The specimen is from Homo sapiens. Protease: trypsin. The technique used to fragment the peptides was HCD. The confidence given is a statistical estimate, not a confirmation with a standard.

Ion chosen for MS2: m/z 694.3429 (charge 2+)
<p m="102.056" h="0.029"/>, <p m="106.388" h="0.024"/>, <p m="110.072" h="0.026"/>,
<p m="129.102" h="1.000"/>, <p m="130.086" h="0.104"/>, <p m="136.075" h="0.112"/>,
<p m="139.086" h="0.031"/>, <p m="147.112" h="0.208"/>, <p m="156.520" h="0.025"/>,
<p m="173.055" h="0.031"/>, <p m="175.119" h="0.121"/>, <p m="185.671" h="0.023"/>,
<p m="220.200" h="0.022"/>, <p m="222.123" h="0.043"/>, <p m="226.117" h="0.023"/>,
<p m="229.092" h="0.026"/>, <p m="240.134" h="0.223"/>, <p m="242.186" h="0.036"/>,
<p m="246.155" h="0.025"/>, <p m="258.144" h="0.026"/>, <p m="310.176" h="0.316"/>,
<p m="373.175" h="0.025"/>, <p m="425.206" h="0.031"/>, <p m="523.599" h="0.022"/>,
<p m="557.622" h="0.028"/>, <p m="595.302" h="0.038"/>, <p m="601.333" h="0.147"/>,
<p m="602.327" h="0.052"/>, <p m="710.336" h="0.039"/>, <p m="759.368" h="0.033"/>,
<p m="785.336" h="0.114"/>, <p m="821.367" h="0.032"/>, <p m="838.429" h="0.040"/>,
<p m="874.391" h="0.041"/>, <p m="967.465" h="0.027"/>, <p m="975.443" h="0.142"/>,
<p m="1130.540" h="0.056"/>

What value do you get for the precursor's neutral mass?
Applying (m/z − 1.00728) × 2 yields 1386.671 Da.

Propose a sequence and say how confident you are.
{"EKYEKDVADYK": "near certain, 99%"}

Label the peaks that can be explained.
m/z 129.102: y1-H2O
m/z 310.176: y2
m/z 240.134: b2-H2O
m/z 147.112: y1
m/z 136.075: imm(Y)
m/z 130.086: y1-NH3
m/z 1130.540: y9
m/z 838.429: y7
m/z 710.336: y6
m/z 595.302: y5
m/z 425.206: y3
m/z 102.056: a1
m/z 967.465: y8
m/z 258.144: b2

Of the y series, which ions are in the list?
y1, y2, y3, y5, y6, y7, y8 and y9.

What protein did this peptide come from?
High mobility group protein B3 (HMGB3, O15347), residues 151 to 161.